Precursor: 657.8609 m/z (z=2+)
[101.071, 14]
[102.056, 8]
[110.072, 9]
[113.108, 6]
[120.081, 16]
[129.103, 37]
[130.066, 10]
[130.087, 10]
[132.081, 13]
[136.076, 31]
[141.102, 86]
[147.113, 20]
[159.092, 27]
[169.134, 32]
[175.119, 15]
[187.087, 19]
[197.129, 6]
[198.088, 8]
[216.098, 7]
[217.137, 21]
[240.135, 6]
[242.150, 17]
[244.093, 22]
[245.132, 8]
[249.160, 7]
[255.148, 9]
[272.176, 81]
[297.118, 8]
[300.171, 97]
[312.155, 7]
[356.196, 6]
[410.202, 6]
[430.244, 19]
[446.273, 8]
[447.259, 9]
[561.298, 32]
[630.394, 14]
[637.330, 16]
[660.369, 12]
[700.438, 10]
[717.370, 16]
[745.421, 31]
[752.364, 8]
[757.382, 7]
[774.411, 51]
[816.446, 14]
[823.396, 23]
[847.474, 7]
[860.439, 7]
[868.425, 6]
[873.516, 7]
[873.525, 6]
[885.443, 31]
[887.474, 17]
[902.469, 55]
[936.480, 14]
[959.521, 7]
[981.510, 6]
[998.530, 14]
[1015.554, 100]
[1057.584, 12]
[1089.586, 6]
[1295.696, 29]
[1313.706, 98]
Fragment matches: immonium Q at 101.07 | y1-H2O at 129.10 | y1-NH3 at 130.09 | y1 at 147.11 | immonium W at 159.09 | internal LQ at 242.15 | a2 at 272.18 | b2 at 300.17 | internal LQN at 356.20 | y4 at 447.26 | y5 at 561.30 | y6 at 660.37 | y7-NH3 at 757.38 | y7 at 774.41 | y8-NH3 at 885.44 | y8 at 902.47 | y9-NH3 at 998.53 | y9 at 1015.55
Leading candidate: IWLQNVNNSVK
Posterior probability: 0.99
Monoisotopic mass: 1313.7092 Da
Intensity explained: 45%
Backbone bonds with an ion: 7 of 10
Source protein: PSP1 C-terminal domain-containing protein (Tb11.01.6380, Q381W0)
Measured neutral mass: 1313.707 Da

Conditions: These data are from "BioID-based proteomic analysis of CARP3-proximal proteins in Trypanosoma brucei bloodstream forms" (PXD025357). Source species: Trypanosoma brucei. Protease for the digest: trypsin. Data were collected on Q Exactive. Charge deconvolution was applied to those fragments whose charge was readable.